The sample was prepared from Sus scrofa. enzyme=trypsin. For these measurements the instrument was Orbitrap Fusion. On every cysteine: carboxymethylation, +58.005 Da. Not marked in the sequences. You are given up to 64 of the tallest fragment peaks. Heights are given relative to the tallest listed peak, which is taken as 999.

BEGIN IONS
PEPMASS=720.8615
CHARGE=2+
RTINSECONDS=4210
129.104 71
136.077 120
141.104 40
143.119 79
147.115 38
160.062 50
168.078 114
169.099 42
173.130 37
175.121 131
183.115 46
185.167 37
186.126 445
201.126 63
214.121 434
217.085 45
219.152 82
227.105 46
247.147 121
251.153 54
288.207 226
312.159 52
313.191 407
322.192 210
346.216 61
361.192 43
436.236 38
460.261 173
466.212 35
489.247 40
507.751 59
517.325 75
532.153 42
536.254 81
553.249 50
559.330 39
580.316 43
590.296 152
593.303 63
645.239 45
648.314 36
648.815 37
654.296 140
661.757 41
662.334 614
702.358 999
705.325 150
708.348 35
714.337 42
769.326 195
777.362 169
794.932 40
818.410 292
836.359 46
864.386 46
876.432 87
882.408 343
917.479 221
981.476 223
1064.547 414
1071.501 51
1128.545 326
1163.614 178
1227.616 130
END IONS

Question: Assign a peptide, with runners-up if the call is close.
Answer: NVVFVIDTSGSM[Oxidation]R 99%

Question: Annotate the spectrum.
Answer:
175.121	y1
186.126	a2
214.121	b2
313.191	b3
346.216	int(VVF)
460.261	b4
466.212	y4
489.247	y5-CH4SO
553.249	y5
559.330	b5
590.296	y6-CH4SO
654.296	y6
705.325	y7-CH4SO
769.326	y7
818.410	y8-CH4SO
882.408	y8
917.479	y9-CH4SO
981.476	y9
1064.547	y10-CH4SO
1128.545	y10
1163.614	y11-CH4SO
1227.616	y11